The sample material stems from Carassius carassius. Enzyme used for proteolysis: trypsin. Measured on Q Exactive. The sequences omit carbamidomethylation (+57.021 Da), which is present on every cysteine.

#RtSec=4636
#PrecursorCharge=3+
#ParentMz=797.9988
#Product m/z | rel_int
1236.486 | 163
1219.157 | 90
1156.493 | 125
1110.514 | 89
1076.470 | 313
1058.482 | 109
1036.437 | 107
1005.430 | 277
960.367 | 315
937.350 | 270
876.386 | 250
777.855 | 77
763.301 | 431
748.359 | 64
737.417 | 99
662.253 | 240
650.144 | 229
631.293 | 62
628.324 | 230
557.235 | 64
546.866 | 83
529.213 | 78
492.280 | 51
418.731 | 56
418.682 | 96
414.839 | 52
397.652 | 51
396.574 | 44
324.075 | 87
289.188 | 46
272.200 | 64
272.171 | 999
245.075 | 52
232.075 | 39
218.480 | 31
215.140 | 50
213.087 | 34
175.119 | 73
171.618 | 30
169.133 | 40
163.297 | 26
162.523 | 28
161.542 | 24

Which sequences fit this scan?
DDGKWDNEPVCAEITCDDPR
Match confidence: very strong, 99%

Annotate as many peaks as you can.
272.171: y2+
763.301: y6+
960.367: b8+
1076.470: y9+
1005.430: y8+
876.386: y7+
662.253: y5+
1236.486: y10+
1156.493: b10+
529.213: b9++
175.119: y1+
557.235: internal PVCAE
215.140: internal IT
232.075: internal CA
213.087: internal DP

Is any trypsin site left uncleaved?
The sequence shows 1: after K4.

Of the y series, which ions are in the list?
y1, y2, y5, y6, y7, y8, y9 and y10.

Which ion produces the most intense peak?
The ion y2+ gives the peak at m/z 272.171; it corresponds to the last 2 residues (PR), charge 1+.